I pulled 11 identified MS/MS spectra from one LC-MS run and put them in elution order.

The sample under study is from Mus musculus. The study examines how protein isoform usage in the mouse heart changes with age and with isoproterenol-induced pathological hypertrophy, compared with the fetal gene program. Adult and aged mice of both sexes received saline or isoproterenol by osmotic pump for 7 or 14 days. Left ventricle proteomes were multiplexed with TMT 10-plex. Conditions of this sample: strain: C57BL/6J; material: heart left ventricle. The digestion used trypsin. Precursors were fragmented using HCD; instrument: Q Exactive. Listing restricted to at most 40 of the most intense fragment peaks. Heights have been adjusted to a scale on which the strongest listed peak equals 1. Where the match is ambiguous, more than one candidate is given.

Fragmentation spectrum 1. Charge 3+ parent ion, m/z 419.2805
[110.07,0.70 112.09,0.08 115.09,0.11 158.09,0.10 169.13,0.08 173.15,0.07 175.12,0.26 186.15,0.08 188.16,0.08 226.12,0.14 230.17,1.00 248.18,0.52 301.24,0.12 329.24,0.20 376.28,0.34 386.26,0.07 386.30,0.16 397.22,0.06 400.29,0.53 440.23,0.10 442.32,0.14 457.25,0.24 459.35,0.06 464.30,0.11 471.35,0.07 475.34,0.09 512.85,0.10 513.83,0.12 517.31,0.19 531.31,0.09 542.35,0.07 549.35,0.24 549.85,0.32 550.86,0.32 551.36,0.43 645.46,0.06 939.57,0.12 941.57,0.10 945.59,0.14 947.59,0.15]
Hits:
  (+229.16)-VLK(+229.16)PQGR, probability 0.99
Formula: C51[13C]8H104N14[15N]2O13
Theoretical neutral mass: 1254.8178 Da
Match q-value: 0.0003
Fragment matches: imm(R-NH3) at 112.09; y1-NH3 at 158.09; y1 at 175.12; intact tag at 230.17; a1 at 301.24; b1 at 329.24; b3²⁺ at 400.29; y4-NH3 at 440.23; b2 at 442.32; y4 at 457.25; y6²⁺ at 464.30; b5²⁺ at 512.85

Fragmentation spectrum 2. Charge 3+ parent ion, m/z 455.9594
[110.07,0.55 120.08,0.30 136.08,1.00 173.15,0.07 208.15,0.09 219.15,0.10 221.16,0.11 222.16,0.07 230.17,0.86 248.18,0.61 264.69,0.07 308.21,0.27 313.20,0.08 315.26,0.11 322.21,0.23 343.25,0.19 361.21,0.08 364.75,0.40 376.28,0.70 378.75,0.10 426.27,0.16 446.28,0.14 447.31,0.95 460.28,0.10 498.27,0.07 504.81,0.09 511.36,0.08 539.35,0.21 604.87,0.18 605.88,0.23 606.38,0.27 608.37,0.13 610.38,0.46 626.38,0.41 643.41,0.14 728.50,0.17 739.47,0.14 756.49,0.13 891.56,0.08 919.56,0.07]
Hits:
  (+229.16)-RGLSLYAK(+229.16), probability 0.98
Formula: C57[13C]8H110N14[15N]2O15
Theoretical neutral mass: 1364.8546 Da
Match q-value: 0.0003
Fragment matches: imm(Y) at 136.08; intact tag at 230.17; b4-H2O²⁺ at 313.20; b4²⁺ at 322.21; y1 at 376.28; b5²⁺ at 378.75; b2-NH3 at 426.27; y2 at 447.31; b6²⁺ at 460.28; b3-NH3 at 539.35; y3 at 610.38; b4-NH3 at 626.38; b4 at 643.41; a5 at 728.50; b5-NH3 at 739.47; b5 at 756.49; a6 at 891.56; b6 at 919.56

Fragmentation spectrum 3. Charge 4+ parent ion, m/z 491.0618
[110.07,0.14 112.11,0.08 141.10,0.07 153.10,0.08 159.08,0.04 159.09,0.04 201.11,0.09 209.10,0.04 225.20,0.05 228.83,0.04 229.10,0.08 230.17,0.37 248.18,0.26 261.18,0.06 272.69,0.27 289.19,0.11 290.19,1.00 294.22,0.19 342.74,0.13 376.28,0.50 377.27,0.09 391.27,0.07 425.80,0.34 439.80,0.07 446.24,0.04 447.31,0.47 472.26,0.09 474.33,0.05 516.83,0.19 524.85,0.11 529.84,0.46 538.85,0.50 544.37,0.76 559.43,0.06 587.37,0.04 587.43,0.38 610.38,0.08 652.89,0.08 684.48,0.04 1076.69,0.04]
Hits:
  (+229.16)-K(+229.16)PPPPTPMIPAK(+229.16), probability 0.99
Formula: C84[13C]12H160N17[15N]3O20S
Theoretical neutral mass: 1960.2152 Da
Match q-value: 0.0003
Fragment matches: internal PM-CO at 201.11; internal PM at 229.10; intact tag at 230.17; y3²⁺ at 272.69; b1²⁺ at 294.22; b2²⁺ at 342.74; y1 at 376.28; b3²⁺ at 391.27; b4²⁺ at 439.80; y2 at 447.31; b6-H2O²⁺ at 529.84; b6²⁺ at 538.85; y3 at 544.37; a1 at 559.43; b7²⁺ at 587.37; b1 at 587.43; b8²⁺ at 652.89; b2 at 684.48; b6 at 1076.69

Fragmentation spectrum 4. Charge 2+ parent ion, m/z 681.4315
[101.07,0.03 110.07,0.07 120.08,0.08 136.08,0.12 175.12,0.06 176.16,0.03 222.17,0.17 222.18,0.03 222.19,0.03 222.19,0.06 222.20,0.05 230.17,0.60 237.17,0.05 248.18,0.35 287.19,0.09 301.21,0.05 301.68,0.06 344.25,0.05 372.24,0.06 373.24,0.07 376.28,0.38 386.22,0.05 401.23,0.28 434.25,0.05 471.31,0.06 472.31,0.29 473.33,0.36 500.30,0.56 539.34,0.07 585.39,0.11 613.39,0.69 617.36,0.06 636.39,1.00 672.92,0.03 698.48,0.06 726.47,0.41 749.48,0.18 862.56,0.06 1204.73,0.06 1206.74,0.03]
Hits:
  (+229.16)-GNVIIPYK(+229.16), probability 0.99
Formula: C59[13C]8H110N12[15N]2O15
Theoretical neutral mass: 1360.8484 Da
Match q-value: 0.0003
Fragment matches: imm(Y) at 136.08; intact tag at 230.17; b1 at 287.19; a2 at 373.24; y1 at 376.28; b2 at 401.23; a3 at 472.31; b3 at 500.30; y2 at 539.34; a4 at 585.39; b4 at 613.39; y3 at 636.39; prec-NH3²⁺ at 672.92; a5 at 698.48; b5 at 726.47; y4 at 749.48; y5 at 862.56

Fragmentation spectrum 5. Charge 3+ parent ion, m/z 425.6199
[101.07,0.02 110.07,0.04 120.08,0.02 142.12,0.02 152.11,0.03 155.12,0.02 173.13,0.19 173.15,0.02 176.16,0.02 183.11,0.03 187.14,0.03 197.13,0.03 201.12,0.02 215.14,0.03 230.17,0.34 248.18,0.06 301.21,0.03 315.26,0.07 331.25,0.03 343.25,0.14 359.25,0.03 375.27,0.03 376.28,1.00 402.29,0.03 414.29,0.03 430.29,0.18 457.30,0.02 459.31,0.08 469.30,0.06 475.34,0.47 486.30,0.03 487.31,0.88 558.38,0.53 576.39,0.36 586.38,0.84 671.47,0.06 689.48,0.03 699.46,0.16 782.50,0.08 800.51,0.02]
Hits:
  (+229.16)-LSGVLTVK(+229.16), probability 0.99
Formula: C53[13C]8H109N11[15N]2O15
Theoretical neutral mass: 1273.8375 Da
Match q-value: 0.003
Fragment matches: internal TV-CO at 173.13; internal TV-H2O at 183.11; internal LT-CO at 187.14; internal LT-H2O at 197.13; internal TV at 201.12; internal LT at 215.14; intact tag at 230.17; a1 at 315.26; b1 at 343.25; y1-NH3 at 359.25; y1 at 376.28; a2 at 402.29; b2 at 430.29; a3 at 459.31; b3-H2O at 469.30; y2 at 475.34; b3 at 487.31; y3-H2O at 558.38; y3 at 576.39; b4 at 586.38; y4-H2O at 671.47; y4 at 689.48; b5 at 699.46; b6-H2O at 782.50; b6 at 800.51

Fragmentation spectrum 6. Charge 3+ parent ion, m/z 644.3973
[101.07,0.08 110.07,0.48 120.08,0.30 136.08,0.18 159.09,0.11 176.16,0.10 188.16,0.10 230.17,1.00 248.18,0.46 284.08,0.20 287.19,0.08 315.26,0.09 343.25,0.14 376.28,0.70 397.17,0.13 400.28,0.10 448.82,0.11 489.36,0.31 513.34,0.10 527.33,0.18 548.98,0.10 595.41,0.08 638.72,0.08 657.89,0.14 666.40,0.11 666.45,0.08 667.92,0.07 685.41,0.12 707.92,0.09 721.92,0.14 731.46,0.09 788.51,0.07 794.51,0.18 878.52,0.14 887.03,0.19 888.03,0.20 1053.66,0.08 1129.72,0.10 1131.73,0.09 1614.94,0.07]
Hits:
  (+229.16)-ILRAQLEFNQIK(+229.16), probability 0.99
Formula: C83[13C]8H153N21[15N]2O22
Theoretical neutral mass: 1930.1770 Da
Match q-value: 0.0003
Fragment matches: imm(Q) at 101.07; imm(F) at 120.08; intact tag at 230.17; a1 at 315.26; b1 at 343.25; y1 at 376.28; y2 at 489.36; b7²⁺ at 527.33; b3-NH3 at 595.41; prec-NH3³⁺ at 638.72; b9²⁺ at 657.89; b4-NH3 at 666.45; b10²⁺ at 721.92; y4 at 731.46; b5-NH3 at 794.51; y5 at 878.52; b7 at 1053.66

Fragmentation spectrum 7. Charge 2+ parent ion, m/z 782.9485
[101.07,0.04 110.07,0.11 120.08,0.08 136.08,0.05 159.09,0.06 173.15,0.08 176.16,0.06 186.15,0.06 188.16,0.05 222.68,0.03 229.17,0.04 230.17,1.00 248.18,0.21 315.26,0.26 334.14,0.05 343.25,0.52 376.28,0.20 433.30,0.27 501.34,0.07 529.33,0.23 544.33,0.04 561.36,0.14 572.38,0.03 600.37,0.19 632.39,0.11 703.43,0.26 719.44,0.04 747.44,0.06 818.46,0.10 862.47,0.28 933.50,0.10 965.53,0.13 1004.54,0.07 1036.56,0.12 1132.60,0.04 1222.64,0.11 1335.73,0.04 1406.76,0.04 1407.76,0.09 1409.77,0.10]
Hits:
  (+229.16)-LWAFDAAQGK(+229.16), probability 0.99
Formula: C68[13C]8H115N15[15N]2O18
Theoretical neutral mass: 1563.8815 Da
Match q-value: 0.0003
Fragment matches: imm(Q) at 101.07; imm(F) at 120.08; imm(W) at 159.09; intact tag at 230.17; a1 at 315.26; internal AFD at 334.14; b1 at 343.25; y1 at 376.28; y2 at 433.30; a2 at 501.34; b2 at 529.33; y3-NH3 at 544.33; y3 at 561.36; a3 at 572.38; b3 at 600.37; y4 at 632.39; y5 at 703.43; a4 at 719.44; b4 at 747.44; y6 at 818.46; b5 at 862.47; b6 at 933.50; y7 at 965.53; b7 at 1004.54; y8 at 1036.56; b8 at 1132.60; y9 at 1222.64

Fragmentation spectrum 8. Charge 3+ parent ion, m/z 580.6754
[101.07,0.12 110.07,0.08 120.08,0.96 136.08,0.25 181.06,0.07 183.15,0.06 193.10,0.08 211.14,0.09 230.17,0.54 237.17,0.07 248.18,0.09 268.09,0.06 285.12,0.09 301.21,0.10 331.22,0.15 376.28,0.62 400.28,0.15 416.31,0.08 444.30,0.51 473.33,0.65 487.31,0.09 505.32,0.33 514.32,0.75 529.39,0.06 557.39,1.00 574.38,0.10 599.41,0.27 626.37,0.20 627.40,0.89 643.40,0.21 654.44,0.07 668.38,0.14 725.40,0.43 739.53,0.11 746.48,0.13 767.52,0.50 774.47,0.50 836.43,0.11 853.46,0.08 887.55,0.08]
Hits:
  (+229.16)-AVNLFLQGYEK(+229.16), probability 0.99
Formula: C76[13C]8H132N16[15N]2O21
Theoretical neutral mass: 1739.0024 Da
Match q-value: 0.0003
Fragment matches: imm(Q) at 101.07; imm(F) at 120.08; imm(Y) at 136.08; intact tag at 230.17; b1 at 301.21; y1 at 376.28; b2 at 400.28; y2-H2O at 487.31; y2 at 505.32; b3 at 514.32; a4 at 599.41; b4 at 627.40; y3 at 668.38; y4 at 725.40; a5 at 746.48; b5 at 774.47; y5-NH3 at 836.43; y5 at 853.46; b6 at 887.55

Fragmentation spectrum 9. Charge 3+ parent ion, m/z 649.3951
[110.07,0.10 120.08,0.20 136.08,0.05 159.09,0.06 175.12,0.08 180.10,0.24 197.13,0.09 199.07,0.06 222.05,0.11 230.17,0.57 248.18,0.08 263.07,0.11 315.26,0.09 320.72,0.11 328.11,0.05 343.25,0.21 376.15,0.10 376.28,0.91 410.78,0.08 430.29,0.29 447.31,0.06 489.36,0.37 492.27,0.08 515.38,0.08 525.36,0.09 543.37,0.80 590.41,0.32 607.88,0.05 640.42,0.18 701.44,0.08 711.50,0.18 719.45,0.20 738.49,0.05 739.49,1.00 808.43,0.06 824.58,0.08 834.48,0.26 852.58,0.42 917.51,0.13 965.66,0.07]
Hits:
  (+229.16)-ISLPVILM(+15.99)DETLK(+229.16), probability 0.99
Formula: C83[13C]8H158N16[15N]2O25S
Theoretical neutral mass: 1945.1575 Da
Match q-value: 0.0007
Fragment matches: internal PV at 197.13; intact tag at 230.17; internal M(+15.99)D at 263.07; a1 at 315.26; b1 at 343.25; internal LM(+15.99)D at 376.15; y1 at 376.28; b2 at 430.29; y2 at 489.36; a3 at 515.38; b3-H2O at 525.36; b3 at 543.37; y3 at 590.41; b4 at 640.42; y4-H2O at 701.44; a5 at 711.50; y4 at 719.45; b5 at 739.49; a6 at 824.58; y5 at 834.48; b6 at 852.58; y6-CH4SO at 917.51; b7 at 965.66

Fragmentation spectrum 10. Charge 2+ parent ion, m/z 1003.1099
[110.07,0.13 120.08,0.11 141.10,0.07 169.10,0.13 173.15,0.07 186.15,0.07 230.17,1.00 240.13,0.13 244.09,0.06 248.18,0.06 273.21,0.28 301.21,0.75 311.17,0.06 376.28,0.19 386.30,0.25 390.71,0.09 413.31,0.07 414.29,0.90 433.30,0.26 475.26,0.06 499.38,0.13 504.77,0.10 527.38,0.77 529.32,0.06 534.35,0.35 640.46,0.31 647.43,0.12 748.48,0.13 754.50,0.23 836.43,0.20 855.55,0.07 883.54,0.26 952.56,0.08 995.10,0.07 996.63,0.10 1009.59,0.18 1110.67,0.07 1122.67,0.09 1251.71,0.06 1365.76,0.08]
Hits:
  (+229.16)-ALLLNELGGFTLTGK(+229.16), probability 0.99
Formula: C87[13C]8H159N19[15N]2O25
Theoretical neutral mass: 2004.2025 Da
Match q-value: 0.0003
Fragment matches: imm(F) at 120.08; intact tag at 230.17; internal NE at 244.09; a1 at 273.21; b1 at 301.21; y1 at 376.28; a2 at 386.30; b2 at 414.29; y2 at 433.30; a3 at 499.38; b3 at 527.38; y3 at 534.35; b4 at 640.46; y4 at 647.43; y5 at 748.48; b5 at 754.50; a6 at 855.55; b6 at 883.54; y7 at 952.56; b7 at 996.63; y8 at 1009.59; b9 at 1110.67; y9 at 1122.67; y10 at 1251.71; y11 at 1365.76

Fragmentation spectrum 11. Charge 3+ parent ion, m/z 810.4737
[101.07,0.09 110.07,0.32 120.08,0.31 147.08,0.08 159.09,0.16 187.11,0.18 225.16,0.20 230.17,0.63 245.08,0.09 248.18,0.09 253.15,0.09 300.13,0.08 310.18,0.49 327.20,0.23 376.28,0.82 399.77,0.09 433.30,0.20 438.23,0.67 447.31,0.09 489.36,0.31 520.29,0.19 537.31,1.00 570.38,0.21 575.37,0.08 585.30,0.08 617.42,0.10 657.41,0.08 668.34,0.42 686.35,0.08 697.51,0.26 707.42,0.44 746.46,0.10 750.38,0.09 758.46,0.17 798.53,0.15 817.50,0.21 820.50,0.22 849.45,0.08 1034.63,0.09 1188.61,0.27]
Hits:
  (+229.16)-NLLSTWDEVVLIAEQLK(+229.16), probability 0.99
Formula: C106[13C]8H187N23[15N]2O32
Theoretical neutral mass: 2428.3983 Da
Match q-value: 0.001
Fragment matches: imm(Q) at 101.07; imm(W) at 159.09; intact tag at 230.17; y1 at 376.28; y2 at 489.36; b3 at 570.38; y3 at 617.42; b4 at 657.41; y4 at 746.46; b5 at 758.46; y5 at 817.50; b8 at 1188.61